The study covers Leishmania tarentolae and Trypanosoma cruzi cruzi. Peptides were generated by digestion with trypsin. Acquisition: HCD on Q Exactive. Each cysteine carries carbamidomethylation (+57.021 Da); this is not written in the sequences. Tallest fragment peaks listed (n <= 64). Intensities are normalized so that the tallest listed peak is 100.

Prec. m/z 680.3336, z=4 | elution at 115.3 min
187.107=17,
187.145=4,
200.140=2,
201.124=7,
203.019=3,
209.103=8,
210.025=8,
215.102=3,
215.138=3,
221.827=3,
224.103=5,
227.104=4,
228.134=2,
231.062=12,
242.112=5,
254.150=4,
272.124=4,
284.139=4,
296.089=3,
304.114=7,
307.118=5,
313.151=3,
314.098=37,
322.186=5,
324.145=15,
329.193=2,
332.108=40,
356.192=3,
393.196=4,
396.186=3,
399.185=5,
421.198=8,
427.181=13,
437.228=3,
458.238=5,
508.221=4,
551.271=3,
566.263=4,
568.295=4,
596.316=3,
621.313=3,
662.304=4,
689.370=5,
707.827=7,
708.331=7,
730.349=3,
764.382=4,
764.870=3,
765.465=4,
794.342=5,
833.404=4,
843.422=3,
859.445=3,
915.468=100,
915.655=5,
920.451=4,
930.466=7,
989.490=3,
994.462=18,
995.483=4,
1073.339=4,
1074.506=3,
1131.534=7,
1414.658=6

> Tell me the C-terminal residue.
R (arginine).

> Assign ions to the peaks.
393.196,y3
508.221,y4
794.342,y7
994.462,y9
1131.534,y10
566.263,y10 2+
1414.658,y12
707.827,y12 2+
764.382,y13 2+
324.145,b2
437.228,b3
551.271,b4
833.404,b7
920.451,b8
329.193,y3-CH4SO
730.349,y7-CH4SO
930.466,y9-CH4SO
662.304,b5-NH3
1074.506,b10-H2O
708.331,y12 2+ isotope

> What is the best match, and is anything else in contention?
WHLNQPGSATVLPWHSLNTADM(+15.99)AR (99%)

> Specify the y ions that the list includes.
y3, y4, y7, y9, y10, y12 and y13.

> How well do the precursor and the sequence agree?
The calculated m/z equals 680.3356; accordingly, the error equals -2.9 ppm.

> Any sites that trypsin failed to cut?
No.

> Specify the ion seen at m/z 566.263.
That's y10 2+ at m/z 566.263, in other words the last 10 residues (HSLNTADMAR), charge 2+.